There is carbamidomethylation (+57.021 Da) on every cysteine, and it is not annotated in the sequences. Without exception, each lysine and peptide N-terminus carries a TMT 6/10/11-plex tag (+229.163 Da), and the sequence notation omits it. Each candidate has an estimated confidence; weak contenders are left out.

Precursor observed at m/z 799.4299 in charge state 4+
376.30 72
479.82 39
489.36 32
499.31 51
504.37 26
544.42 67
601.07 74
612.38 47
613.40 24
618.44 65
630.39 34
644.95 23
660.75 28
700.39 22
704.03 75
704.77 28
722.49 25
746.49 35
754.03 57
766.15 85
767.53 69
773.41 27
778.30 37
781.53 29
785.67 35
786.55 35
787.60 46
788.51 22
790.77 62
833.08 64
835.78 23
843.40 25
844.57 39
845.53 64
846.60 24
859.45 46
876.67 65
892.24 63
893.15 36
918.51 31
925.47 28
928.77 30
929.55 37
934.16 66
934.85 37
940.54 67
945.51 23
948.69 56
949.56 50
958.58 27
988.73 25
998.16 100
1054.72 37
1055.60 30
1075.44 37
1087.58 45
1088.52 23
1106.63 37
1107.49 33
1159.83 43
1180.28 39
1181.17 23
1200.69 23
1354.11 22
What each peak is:
- 998.16: y15^2+
- 766.15: b12^2+
- 376.30: y1
- 940.54: b7-18 or y6-18
- 934.16: y14^2+
- 618.44: y3
- 876.67: y13^2+
- 845.53: b6
- 833.08: y12^2+
- 754.03: y10^2+
- 612.38: b4-18
- 859.45: y5
- 1087.58: b8
- 1054.72: y16^2+
- 746.49: y4
- 630.39: b4
- 958.58: y6 or b7
- 504.37: y2
- 722.49: b11^2+
- 988.73: b16^2+
- 613.40: b4-18 M+1
- 846.60: b6 M+1
- 1088.52: b8 M+1
- 1200.69: b9
- 700.39: b5-17
Rank 1: TLSVSQLELQDSGTWTCTVLQNQK
Conf.: 0.99
Mods: only the fixed ones
Molecular formula: C132[13C]8H230N34[15N]2O46S
Precursor mass error: +6.6 ppm
Intensity explained: 43%
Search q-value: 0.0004
From protein: T-cell surface glycoprotein CD4 (CD4, P01730)
Organism: Homo sapiens
Precursor neutral mass: 3193.690 Da

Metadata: Organism of origin: Homo sapiens. Proteolytic enzyme: trypsin. How were the ions fragmented? By CID. The fragment scans are low resolution (about ±0.5 m/z).